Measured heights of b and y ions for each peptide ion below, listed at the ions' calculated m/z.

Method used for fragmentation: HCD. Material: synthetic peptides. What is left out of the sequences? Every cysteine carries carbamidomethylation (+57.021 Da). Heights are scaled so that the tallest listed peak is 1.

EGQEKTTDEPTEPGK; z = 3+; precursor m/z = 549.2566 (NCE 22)
1018.432	0.06 b9
872.400	0.15 y8
758.860	0.04 y14++
757.373	0.10 y7
730.349	0.06 y13++
673.315	0.03 b6
666.320	0.14 y12++
628.330	0.93 y6
601.799	0.14 y11++
509.720	0.11 b9++
487.227	0.08 y9++
445.199	0.03 b8++
436.703	0.07 y8++
430.230	0.04 y4
379.190	0.06 y7++
315.130	0.04 b3
314.669	1.00 y6++
301.187	0.21 y3
187.071	0.03 b2

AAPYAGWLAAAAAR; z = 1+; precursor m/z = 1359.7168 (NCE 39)
1217.643	0.13 y12
1043.531	0.06 b11
972.494	0.11 b10
957.526	0.08 y10
901.457	0.28 b9
886.489	0.15 y9
830.420	0.48 b8
717.336	0.52 b7
643.389	0.13 y7
531.256	0.48 b6
530.305	0.20 y6
474.235	0.24 b5
459.267	0.22 y5
403.198	0.39 b4
388.230	0.19 y4
317.193	0.19 y3
246.156	0.12 y2
240.134	0.22 b3
175.119	1.00 y1
143.081	0.11 b2

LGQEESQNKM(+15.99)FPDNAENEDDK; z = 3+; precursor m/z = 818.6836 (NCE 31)
1308.589	0.09 b11
1293.523	0.16 y11
1170.980	0.15 y20++
1146.455	1.00 y10
1078.440	0.21 y18++
1049.402	0.19 y9
1013.918	0.11 y17++
949.397	0.16 y16++
934.375	0.25 y8
917.899	0.08 b16++
841.852	0.14 y14++
820.332	0.16 y7
784.830	0.09 y13++
749.295	0.14 y6
620.252	0.29 y5
581.264	0.08 b10++
573.731	0.41 y10++
506.209	0.07 y4
428.214	0.12 b4
377.167	0.14 y3
299.171	0.25 b3
262.140	0.25 y2
171.113	0.11 b2
147.113	0.08 y1

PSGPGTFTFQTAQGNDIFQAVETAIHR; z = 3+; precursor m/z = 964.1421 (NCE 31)
1570.797	0.12 y14
1491.686	0.07 b15
1399.733	0.10 y12
1320.622	0.09 b13
1284.706	0.14 y11
1197.595	0.18 y21++
1192.563	0.15 b12
1171.622	0.77 y10
1124.061	0.85 y20++
1121.526	0.12 b11
1073.537	0.11 y19++
1024.553	0.64 y9
1020.479	0.24 b10
935.974	0.08 y17++
896.495	1.00 y8
892.420	0.18 b9
825.458	0.74 y7
785.902	0.10 y14++
757.392	0.10 y13++
745.352	0.25 b8
726.389	0.73 y6
644.304	0.18 b7
597.347	0.41 y5
586.315	0.17 y10++
512.780	0.08 y9++
497.235	0.20 b6
496.299	0.20 y4
425.262	0.17 y3
413.233	0.08 y7++
396.188	0.05 b5
312.178	0.30 y2
299.177	0.05 y5++
242.114	0.12 b3
185.092	0.17 b2
175.119	0.31 y1

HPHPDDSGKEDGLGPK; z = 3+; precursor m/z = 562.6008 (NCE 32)
1314.617	0.19 y13
1217.564	0.04 y12
1102.537	0.04 y11
987.511	0.06 y10
900.479	0.04 y9
843.457	0.02 y8
843.338	0.02 b8
774.868	0.20 y15++
726.342	0.39 y14++
721.818	0.02 b14++
715.362	0.25 y7
699.284	0.05 b6
657.812	0.68 y13++
609.286	0.02 y12++
586.320	0.10 y6
551.772	0.11 y11++
494.259	0.31 y10++
486.220	0.03 b9++
471.293	0.09 y5
450.743	0.06 y9++
422.232	0.06 y8++
393.662	0.01 b7++
372.178	0.03 b3
350.146	0.04 b6++
301.187	0.12 y3
244.166	0.08 y2
235.119	1.00 b2
147.113	0.01 y1

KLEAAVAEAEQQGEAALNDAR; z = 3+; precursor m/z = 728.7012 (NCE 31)
1301.608	0.02 y12
1268.648	0.03 b12
1172.565	0.06 y11
1140.589	0.12 b11
1044.507	0.24 y10
1012.531	0.26 b10
916.448	1.00 y9
883.488	0.34 b9
859.427	0.23 y8
812.451	0.42 b8
763.378	0.02 b15++
730.384	0.75 y7
727.860	0.02 b14++
683.409	0.28 b7
663.338	0.10 b13++
659.347	0.66 y6
634.828	0.06 b12++
612.372	0.49 b6
588.310	0.52 y5
586.786	0.02 y11++
570.798	0.05 b11++
522.757	0.03 y10++
513.303	0.21 b5
506.769	0.05 b10++
475.226	0.38 y4
406.729	0.08 b8++
365.696	0.01 y7++
361.183	0.11 y3
342.208	0.04 b7++
306.689	0.01 b6++
294.659	0.02 y5++
246.156	0.46 y2
242.186	0.03 b2
238.117	0.01 y4++
175.119	0.10 y1

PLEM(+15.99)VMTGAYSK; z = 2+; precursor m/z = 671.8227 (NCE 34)
1245.585	0.10 y11
1132.501	0.20 y10
1003.459	0.17 y9
946.437	0.07 b9
856.423	0.19 y8
757.355	0.23 y7
626.314	0.41 y6
623.296	0.04 y11++
586.291	0.12 b5
525.267	0.30 y5
487.222	0.18 b4
468.245	0.12 y4
397.208	0.34 y3
340.187	0.78 b3
234.145	0.51 y2
211.144	1.00 b2
147.113	0.35 y1

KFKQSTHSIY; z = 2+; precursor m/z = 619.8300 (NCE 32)
1110.558	0.21 y9
963.489	0.31 y8
944.495	0.18 b8
857.463	0.24 b7
835.394	0.09 y7
720.404	0.06 b6
707.336	0.10 y6
529.293	0.58 b9++
519.256	0.12 y4
482.248	0.05 y8++
472.751	1.00 b8++
429.235	0.38 b7++
295.165	0.16 y2
276.171	0.28 b2
182.081	0.16 y1

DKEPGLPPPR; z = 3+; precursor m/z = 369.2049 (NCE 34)
640.330	0.03 b6
527.246	0.09 b5
466.277	0.34 y4
373.172	0.06 b3
369.224	1.00 y3
272.172	0.12 y2
244.129	0.02 b2
235.616	0.01 b4++
233.642	0.15 y4++
187.090	0.01 b3++
185.116	0.02 y3++
175.119	0.57 y1
136.589	0.01 y2++

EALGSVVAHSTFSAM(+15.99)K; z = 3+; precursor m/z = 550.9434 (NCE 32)
1094.530	0.08 y10
995.461	0.22 y9
924.424	0.25 y8
787.365	0.31 y7
761.390	0.04 y15++
725.872	0.24 y14++
700.333	0.11 y6
669.330	1.00 y13++
656.361	0.01 b7
640.819	0.31 y12++
600.306	0.04 b12++
599.286	0.08 y5
597.303	0.20 y11++
547.769	0.36 y10++
498.234	0.25 y9++
462.716	0.24 y8++
452.217	0.10 y4
365.185	0.06 y3
314.171	0.02 b3
300.147	0.01 y5++
294.148	0.12 y2
201.087	0.36 b2
147.113	0.14 y1

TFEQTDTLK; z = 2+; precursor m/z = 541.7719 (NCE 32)
834.420	1.00 y7
705.378	0.35 y6
577.319	0.17 y5
361.245	0.14 y3
260.197	0.25 y2
249.123	0.42 b2
147.113	0.78 y1